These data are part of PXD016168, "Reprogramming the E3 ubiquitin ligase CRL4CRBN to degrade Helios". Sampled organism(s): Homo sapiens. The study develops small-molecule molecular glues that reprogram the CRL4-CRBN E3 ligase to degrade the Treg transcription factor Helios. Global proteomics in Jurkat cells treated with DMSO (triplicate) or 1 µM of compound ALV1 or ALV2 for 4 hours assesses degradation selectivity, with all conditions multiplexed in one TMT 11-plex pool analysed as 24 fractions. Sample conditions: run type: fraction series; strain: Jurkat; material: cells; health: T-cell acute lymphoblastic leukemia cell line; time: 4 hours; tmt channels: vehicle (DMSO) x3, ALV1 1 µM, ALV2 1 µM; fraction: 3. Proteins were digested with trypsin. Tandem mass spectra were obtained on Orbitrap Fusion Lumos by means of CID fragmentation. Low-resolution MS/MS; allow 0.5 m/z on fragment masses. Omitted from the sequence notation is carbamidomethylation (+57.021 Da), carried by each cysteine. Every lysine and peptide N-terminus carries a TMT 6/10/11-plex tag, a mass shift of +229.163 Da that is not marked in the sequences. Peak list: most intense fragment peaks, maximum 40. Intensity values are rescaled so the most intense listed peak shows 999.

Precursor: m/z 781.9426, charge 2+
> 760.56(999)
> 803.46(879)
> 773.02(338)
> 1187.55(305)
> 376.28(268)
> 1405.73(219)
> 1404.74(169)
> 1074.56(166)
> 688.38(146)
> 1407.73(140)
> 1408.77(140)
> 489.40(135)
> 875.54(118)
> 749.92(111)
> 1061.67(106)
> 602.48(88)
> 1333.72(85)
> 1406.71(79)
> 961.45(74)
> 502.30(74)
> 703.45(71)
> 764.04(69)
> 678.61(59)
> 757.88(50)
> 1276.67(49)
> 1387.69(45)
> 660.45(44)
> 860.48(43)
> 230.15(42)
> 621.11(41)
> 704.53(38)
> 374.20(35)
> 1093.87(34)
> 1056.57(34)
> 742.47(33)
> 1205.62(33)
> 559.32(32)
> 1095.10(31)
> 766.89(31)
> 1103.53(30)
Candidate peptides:
  GSQGEDGTLIK - 0.99
Modified residues: only the fixed ones
Monoisotopic mass: 1561.8717 Da
Cleavages seen: 10 of 10
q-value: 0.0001
Source protein: Mitogen-activated protein kinase-binding protein 1 (MAPKBP1, O60336)
Protein's organism: Homo sapiens
Neutral mass: 1561.871 Da
Order taken from the database: none
Peak assignments: 374.20 b(2)+; 376.28 y(1)+; 489.40 y(2)+; 502.30 b(3)+; 559.32 b(4)+; 602.48 y(3)+; 660.45 a(5)+; 688.38 b(5)+; 703.45 y(4)+; 704.53 y(4)+ isotope; 742.47 y(5)-H2O+; 760.56 y(5)+; 773.02 prec-H2O++; 803.46 b(6)+; 860.48 b(7)+; 875.54 y(6)+; 961.45 b(8)+; 1056.57 b(9)-H2O+; 1061.67 y(8)+; 1074.56 b(9)+; 1187.55 b(10)+; 1276.67 y(10)+